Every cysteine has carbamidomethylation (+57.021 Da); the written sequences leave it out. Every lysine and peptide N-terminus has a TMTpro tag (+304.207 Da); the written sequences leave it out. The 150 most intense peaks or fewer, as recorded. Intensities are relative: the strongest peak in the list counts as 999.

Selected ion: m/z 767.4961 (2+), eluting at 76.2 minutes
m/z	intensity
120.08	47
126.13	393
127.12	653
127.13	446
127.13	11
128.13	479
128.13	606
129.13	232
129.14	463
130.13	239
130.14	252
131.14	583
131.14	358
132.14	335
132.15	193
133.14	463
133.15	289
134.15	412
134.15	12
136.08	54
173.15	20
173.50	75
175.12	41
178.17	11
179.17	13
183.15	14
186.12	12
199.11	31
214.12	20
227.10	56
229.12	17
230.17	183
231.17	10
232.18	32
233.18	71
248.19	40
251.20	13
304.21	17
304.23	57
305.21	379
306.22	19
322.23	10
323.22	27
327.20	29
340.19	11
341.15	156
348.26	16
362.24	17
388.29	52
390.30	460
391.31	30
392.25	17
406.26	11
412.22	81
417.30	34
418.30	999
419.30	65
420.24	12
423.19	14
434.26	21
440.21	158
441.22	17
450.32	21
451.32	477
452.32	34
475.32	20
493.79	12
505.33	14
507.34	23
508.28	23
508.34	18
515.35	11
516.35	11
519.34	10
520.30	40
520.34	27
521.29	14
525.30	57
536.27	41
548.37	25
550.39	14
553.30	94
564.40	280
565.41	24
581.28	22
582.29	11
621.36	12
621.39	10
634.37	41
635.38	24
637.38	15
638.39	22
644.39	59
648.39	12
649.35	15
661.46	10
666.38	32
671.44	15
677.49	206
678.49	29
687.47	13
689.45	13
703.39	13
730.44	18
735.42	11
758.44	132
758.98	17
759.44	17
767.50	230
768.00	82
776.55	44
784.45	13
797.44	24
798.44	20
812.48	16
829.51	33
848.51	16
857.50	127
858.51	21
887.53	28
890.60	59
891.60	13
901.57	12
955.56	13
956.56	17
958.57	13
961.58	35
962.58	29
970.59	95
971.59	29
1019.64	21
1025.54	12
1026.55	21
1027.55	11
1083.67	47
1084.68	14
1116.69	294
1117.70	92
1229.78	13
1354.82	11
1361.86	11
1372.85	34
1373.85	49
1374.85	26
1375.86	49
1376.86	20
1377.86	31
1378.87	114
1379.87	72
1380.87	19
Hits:
1. LPENVLLK, firm, 99%
PTMs: only the fixed ones; Chemical formula: C59[13C]14H126N12[15N]4O18; Mass error: -0.7 ppm; Share of listed intensity explained: 83%; Bond coverage: 7 of 7; From protein: Geranylgeranyl transferase type-2 subunit alpha (Rabggta, Q08602); Organism: Rattus norvegicus
Peak annotations: [(451.32, "y1"), (564.40, "y2"), (677.49, "y3"), (776.55, "y4"), (890.60, "y5"), (1019.64, "y6"), (1116.69, "y7"), (418.30, "b1"), (515.35, "b2"), (644.39, "b3"), (758.44, "b4"), (857.50, "b5"), (970.59, "b6"), (1083.67, "b7"), (390.30, "a1"), (730.44, "a4"), (829.51, "a5"), (758.98, "prec-NH3(2+)"), (767.50, "prec(2+)"), (186.12, "int. NV-CO"), (199.11, "int. PE-CO"), (214.12, "int. NV"), (227.10, "int. PE"), (327.20, "int. NVL"), (341.15, "int. PEN"), (440.21, "int. PENV"), (553.30, "int. PENVL"), (666.38, "int. PENVLL"), (305.21, "cleaved tag"), (126.13, "reporter ion"), (127.12, "reporter ion"), (127.13, "reporter ion"), (127.13, "reporter ion"), (128.13, "reporter ion"), (128.13, "reporter ion"), (129.13, "reporter ion"), (129.14, "reporter ion"), (130.13, "reporter ion"), (130.14, "reporter ion"), (131.14, "reporter ion"), (131.14, "reporter ion"), (132.14, "reporter ion"), (132.15, "reporter ion"), (133.14, "reporter ion"), (133.15, "reporter ion"), (134.15, "reporter ion"), (134.15, "reporter ion"), (306.22, "cleaved tag iso1"), (391.31, "a1 iso1"), (419.30, "b1 iso1"), (441.22, "int. PENV iso1"), (452.32, "y1 iso1"), (565.41, "y2 iso1"), (678.49, "y3 iso1"), (759.44, "b4 iso1"), (768.00, "prec(2+) iso1"), (858.51, "b5 iso1"), (891.60, "y5 iso1"), (971.59, "b6 iso1"), (1084.68, "b7 iso1"), (1117.70, "y7 iso1")]

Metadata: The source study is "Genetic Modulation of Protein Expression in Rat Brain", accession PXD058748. The sample derives from Rattus norvegicus. Conditions of this sample: material: whole brain. Protease: trypsin. Recorded with HCD fragmentation (instrument: Orbitrap Fusion).